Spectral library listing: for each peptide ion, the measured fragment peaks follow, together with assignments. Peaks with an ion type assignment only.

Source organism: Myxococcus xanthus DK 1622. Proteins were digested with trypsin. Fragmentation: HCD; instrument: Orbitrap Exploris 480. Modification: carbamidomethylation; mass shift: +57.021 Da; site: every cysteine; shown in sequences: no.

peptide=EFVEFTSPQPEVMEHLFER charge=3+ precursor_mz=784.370
• 259.109 — 17.7 = b(2)-18
• 277.118 — 59.5 = b(2)
• 313.151 — 4.8 = internal SPQ
• 358.176 — 26.6 = b(3)-18
• 360.154 — 4.3 = internal EFT-18
• 376.188 — 23.5 = b(3)
• 378.165 — 5.0 = internal EFT
• 414.200 — 7.3 = internal TSPQ
• 451.228 — 11.7 = y(3)
• 477.236 — 3.9 = a(4)
• 487.216 — 17.3 = b(4)-18
• 505.232 — 8.3 = b(4)
• 564.313 — 6.6 = y(4)
• 643.815 — 50.1 = y(10)^2+
• 698.839 — 8.6 = y(11)-18^2+
• 699.338 — 14.2 = y(11)-18^2+ M+1
• 701.375 — 7.8 = y(5)
• 756.369 — 73.9 = y(12)^2+
• 799.884 — 37.4 = y(13)^2+
• 830.413 — 6.8 = y(6)
• 850.407 — 23.3 = y(14)^2+
• 923.941 — 29.9 = y(15)^2+
• 961.453 — 14.6 = y(7)
• 979.459 — 13.1 = y(16)-18^2+
• 988.464 — 17.2 = y(16)^2+
• 988.964 — 22.9 = y(16)^2+ M+1
• 1037.997 — 8.6 = y(17)^2+
• 1060.524 — 9.5 = y(8)
• 1286.619 — 100.0 = y(10)
• 1511.723 — 16.2 = y(12)
• 1512.723 — 16.4 = y(12) M+1
Estimated confidence: confident

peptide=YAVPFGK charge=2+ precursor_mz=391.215
• 274.166 — 2.4 = y(5)^2+
• 302.149 — 6.6 = internal PFG
• 334.178 — 3.5 = b(3)
• 344.199 — 1.5 = internal VPF
• 351.203 — 20.1 = y(3)
• 382.704 — 1.4 = prec-17^2+
• 430.244 — 7.1 = y(4)-18
• 448.256 — 100.0 = y(4)
• 547.324 — 39.4 = y(5)
• 618.361 — 28.3 = y(6)
Estimated confidence: fairly confident

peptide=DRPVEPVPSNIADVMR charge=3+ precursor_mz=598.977
• 255.109 — 3.8 = b(2)-17
• 272.136 — 4.3 = b(2)
• 289.133 — 6.5 = y(2)-17
• 306.159 — 5.2 = y(2)
• 347.680 — 26.0 = b(6)^2+
• 397.217 — 4.4 = b(7)^2+
• 405.227 — 15.1 = y(3)
• 412.219 — 6.5 = internal PSNI
• 468.257 — 11.0 = b(4)
• 501.756 — 62.2 = y(9)^2+
• 520.255 — 14.2 = y(4)
• 569.306 — 2.5 = a(5)
• 591.292 — 54.2 = y(5)
• 597.299 — 95.4 = b(5)
• 694.349 — 7.5 = b(6)
• 704.377 — 14.5 = y(6)
• 765.426 — 46.1 = a(7)
• 793.420 — 100.0 = b(7)
• 818.418 — 22.9 = y(7)
• 887.442 — 2.5 = y(8)-18
• 888.430 — 2.4 = y(8)-17
• 905.451 — 26.4 = y(8)
• 984.489 — 10.0 = y(9)-18
• 1002.504 — 81.9 = y(9)
• 1091.550 — 9.9 = b(10)
Estimated confidence: confident

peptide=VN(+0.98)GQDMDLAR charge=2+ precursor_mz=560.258
• 301.115 — 12.5 = internal N(+0.98)GQ
• 359.241 — 21.2 = y(3)
• 415.696 — 10.9 = y(7)-18^2+
• 416.140 — 4.4 = internal N(+0.98)GQD
• 424.701 — 7.2 = y(7)^2+
• 474.268 — 27.3 = y(4)
• 502.211 — 11.1 = y(9)-17^2+
• 510.725 — 10.3 = y(9)^2+
• 605.308 — 32.0 = y(5)
• 720.335 — 64.0 = y(6)
• 831.372 — 5.4 = y(7)-17
• 848.392 — 15.9 = y(7)
• 888.384 — 4.6 = y(8)-17
• 905.415 — 39.4 = y(8)
• 1002.425 — 5.7 = y(9)-18
• 1003.419 — 10.6 = y(9)-17
• 1020.443 — 100.0 = y(9)
Estimated confidence: confident

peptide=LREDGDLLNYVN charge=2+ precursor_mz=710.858
• 250.119 — 9.1 = internal NY-28
• 263.140 — 7.0 = internal YV
• 278.114 — 5.9 = internal NY
• 377.182 — 6.9 = y(3)-18
• 391.196 — 3.4 = b(7)-18^2+
• 395.189 — 2.5 = y(3)
• 400.199 — 4.0 = b(7)^2+
• 456.743 — 9.5 = b(8)^2+
• 505.249 — 2.6 = b(9)-17^2+
• 509.238 — 2.0 = y(4)
• 513.765 — 21.6 = b(9)^2+
• 595.296 — 33.5 = b(10)^2+
• 622.318 — 6.2 = y(5)
• 686.310 — 18.1 = b(6)
• 799.396 — 37.3 = b(7)
• 884.488 — 5.7 = a(8)
• 912.477 — 36.3 = b(8)
• 1009.495 — 2.6 = b(9)-17
• 1026.523 — 100.0 = b(9)
• 1161.592 — 21.1 = a(10)
• 1189.587 — 61.8 = b(10)
• 1260.658 — 5.0 = a(11)
• 1288.662 — 11.6 = b(11)
Estimated confidence: confident